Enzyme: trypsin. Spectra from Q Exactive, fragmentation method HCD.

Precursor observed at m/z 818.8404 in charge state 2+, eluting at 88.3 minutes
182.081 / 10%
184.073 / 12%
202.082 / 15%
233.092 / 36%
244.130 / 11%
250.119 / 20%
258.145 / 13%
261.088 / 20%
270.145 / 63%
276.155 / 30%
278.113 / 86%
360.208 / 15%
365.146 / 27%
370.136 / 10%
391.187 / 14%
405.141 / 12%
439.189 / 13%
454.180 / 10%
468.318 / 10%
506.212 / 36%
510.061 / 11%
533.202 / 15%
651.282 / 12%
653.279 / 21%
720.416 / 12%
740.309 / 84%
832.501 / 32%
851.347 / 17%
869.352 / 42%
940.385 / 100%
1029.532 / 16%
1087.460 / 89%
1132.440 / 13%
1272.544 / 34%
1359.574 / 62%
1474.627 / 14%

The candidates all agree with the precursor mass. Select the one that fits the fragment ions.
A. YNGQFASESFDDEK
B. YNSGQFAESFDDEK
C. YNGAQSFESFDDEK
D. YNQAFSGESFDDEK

B
Match counts for b and y ions: 8 for A, 12 for B, 8 for C and 8 for D.

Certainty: 0.99
Peak assignments: y_8 = 940.385, y_9 = 1087.460, b_2 = 278.113, y_6 = 740.309, y_12 = 1359.574, y_7 = 869.352, y_4 = 506.212, y_11 = 1272.544, y_2 = 276.155, b_3 = 365.146, y_5 = 653.279, a_2 = 250.119, b_2-NH3 = 261.088, y_7-H2O = 851.347, int(NS) = 202.082, b_5-NH3 = 533.202, y_3 = 391.187, y_2-H2O = 258.145, b_4-NH3 = 405.141, int(NS-H2O) = 184.073